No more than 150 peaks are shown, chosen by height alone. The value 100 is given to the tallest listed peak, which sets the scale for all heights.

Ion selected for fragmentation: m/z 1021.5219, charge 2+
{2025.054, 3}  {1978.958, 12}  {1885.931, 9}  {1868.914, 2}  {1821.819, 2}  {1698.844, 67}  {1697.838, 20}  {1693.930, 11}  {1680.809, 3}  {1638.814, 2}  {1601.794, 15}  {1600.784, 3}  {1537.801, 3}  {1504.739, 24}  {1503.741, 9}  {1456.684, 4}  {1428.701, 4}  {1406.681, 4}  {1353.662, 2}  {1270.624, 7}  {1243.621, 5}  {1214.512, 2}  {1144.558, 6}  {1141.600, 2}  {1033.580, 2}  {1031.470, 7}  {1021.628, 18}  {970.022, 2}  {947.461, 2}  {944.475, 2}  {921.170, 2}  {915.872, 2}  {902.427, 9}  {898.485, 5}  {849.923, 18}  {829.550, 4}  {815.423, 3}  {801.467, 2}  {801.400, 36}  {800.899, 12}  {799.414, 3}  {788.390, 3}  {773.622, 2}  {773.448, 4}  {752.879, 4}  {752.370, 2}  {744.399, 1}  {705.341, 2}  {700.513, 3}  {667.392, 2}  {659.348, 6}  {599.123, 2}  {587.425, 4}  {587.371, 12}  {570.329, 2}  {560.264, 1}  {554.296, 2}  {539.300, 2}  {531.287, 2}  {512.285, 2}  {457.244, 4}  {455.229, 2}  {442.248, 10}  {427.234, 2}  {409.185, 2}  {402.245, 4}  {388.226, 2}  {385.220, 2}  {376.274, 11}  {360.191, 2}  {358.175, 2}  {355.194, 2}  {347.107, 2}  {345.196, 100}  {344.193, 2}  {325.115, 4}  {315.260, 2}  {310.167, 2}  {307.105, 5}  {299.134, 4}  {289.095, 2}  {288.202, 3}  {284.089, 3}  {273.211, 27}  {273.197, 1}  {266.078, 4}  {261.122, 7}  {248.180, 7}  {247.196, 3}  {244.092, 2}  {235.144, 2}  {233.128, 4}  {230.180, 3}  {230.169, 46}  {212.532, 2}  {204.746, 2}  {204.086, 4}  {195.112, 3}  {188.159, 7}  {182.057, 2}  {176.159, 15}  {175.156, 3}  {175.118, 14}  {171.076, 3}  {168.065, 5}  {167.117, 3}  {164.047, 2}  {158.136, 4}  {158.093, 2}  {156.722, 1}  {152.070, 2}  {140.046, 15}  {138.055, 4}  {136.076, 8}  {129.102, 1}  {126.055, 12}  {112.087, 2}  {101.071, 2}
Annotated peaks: [(175.118, "y1 +R"), (288.202, "y2 +L"), (402.245, "y3 +N"), (531.287, "y4 +E"), (659.348, "y5 +Q"), (788.390, "y6 +E"), (902.427, "y7 +N"), (1031.470, "y8 +E"), (1144.558, "y9 +I"), (1243.621, "y10 +V"), (1406.681, "y11 +Y"), (1503.741, "y12 +P"), (752.370, "y12^2"), (1600.784, "y13 +P"), (800.899, "y13^2"), (1697.838, "y14 +P"), (345.196, "b1 +(+229.16)-D"), (442.248, "b2 +P"), (539.300, "b3 +P"), (799.414, "b5 +PY"), (898.485, "b6 +V"), (158.093, "y1-NH3"), (385.220, "y3-NH3"), (1680.809, "y14-NH3"), (358.175, "int PPY"), (360.191, "int PYV"), (455.229, "int PPPY"), (457.244, "int PPYV"), (554.296, "int PPPYV"), (570.329, "int PPYVI"), (101.071, "immonium Q"), (112.087, "immonium R-NH3"), (136.076, "immonium Y"), (230.169, "intact tag")]
Leading candidate: (+229.16)-DPPPYVIENEQENLR
Reliability: 99%
Other contenders: n/a
Mods: a TMT 6/10/11-plex tag on the N-terminus | Chemical formula: C87[13C]4H141N22[15N]O30 | Calculated monoisotopic mass: 2041.0319 Da | Precursor mass error: -1.3 ppm | Matched intensity: 38% | Bond coverage: 14 of 14 | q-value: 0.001 | Species: Nematostella vectensis | Neutral mass: 2041.029 Da | Order not fixed by the main ion series: none

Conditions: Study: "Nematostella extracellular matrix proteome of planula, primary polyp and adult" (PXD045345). The sample originates from Nematostella vectensis. Digestion of the proteins employed trypsin. The measurements were made on Q Exactive.